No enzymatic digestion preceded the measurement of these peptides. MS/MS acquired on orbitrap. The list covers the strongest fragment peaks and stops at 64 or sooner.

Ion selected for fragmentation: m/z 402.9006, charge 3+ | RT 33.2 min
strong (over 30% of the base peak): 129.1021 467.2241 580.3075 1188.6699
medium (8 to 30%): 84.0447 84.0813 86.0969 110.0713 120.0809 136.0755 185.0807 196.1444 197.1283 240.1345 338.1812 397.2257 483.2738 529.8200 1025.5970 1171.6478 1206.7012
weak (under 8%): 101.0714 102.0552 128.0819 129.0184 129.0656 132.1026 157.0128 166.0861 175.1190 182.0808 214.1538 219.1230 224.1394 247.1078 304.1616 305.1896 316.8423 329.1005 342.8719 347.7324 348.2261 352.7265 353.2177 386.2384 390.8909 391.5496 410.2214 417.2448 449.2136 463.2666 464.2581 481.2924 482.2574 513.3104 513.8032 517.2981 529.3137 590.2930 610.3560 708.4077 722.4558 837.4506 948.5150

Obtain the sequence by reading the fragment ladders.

The precursor has m/z 402.9006 and charge 3+, which gives a neutral mass of 1205.680 Da.

Take water plus a proton (19.018) as the start and read the y series from the C-terminus:
y1 182.0808: +163.0630 = Y
y2 338.1812: +156.1004 = R
y3 467.2241: +129.0429 = E
y4 580.3075: +113.0834 = L/I
y5 708.4077: +128.1002 = K
y6 837.4506: +129.0429 = E
Difference between MH+ and the last y ion: 369.24 = an unresolved gap

These singly charged ions give only part of the sequence: [369.24]EKLERY. Read L as L or I.

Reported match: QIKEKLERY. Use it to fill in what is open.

QIK accounts for the 369.24 gap (calc. 369.238).
Peptide mass: 1205.677 Da (calculated).

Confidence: 0.99
Ion assignments: 84.0447: imm. E-H2O, 84.0813: imm. K-NH3, 86.0969: imm. L/I, 101.0714: a1, 102.0552: imm. E, 136.0755: imm. Y, 182.0808: y1, 214.1538: a2, 224.1394: b2-H2O, 305.1896: b5-H2O 2+, 338.1812: y2, 353.2177: b3-NH3, 386.2384: int KEK, 397.2257: parent-NH3 3+, 410.2214: y6-H2O 2+, 449.2136: y3-H2O, 467.2241: y3, 482.2574: b4-NH3, 483.2738: y7 2+, 513.3104: b8 2+, 580.3075: y4, 610.3560: b5-NH3, 708.4077: y5, 722.4558: b6-H2O, 837.4506: y6, 948.5150: y7-NH3